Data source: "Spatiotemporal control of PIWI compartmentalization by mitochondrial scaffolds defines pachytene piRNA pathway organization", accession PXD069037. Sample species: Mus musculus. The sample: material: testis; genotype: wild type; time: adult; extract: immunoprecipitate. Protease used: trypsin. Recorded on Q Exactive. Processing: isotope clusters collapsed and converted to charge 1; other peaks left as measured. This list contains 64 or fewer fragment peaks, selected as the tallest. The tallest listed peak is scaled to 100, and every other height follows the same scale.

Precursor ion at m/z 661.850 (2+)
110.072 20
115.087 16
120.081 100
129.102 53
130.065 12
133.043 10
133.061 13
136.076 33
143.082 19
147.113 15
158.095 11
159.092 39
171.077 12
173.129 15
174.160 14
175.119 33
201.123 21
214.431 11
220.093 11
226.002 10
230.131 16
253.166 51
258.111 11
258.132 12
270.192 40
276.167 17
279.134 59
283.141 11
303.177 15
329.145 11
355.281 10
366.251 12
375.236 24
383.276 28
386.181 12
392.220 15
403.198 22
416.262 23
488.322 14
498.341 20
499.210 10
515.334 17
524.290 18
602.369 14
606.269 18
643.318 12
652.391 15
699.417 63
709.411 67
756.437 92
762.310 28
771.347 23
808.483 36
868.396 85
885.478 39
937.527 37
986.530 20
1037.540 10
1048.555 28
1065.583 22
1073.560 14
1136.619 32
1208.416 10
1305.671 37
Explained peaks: [(709.411, "y7"), (159.092, "imm(W)"), (937.527, "y9"), (808.483, "y8"), (175.119, "y1"), (1136.619, "y11"), (1048.555, "y10-NH3"), (416.262, "y4"), (1065.583, "y10"), (110.072, "imm(H)"), (524.290, "y10-H2O^2"), (515.334, "y5"), (230.131, "a2"), (652.391, "y6"), (303.177, "y3"), (1073.560, "b10-H2O"), (386.181, "b3"), (329.145, "internal-AQE"), (158.095, "y1-NH3")]
ID: WAQEVGHVLAGR
Chance of being right: 99%
Theoretical neutral mass: 1321.6891 Da
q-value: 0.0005
Protein: Seipin (Bscl2, Q9Z2E9)
Residues: 12-23
Organism: Mus musculus
Termini: one end was not made by the enzyme
Order not fixed by the main ion series: A10-G11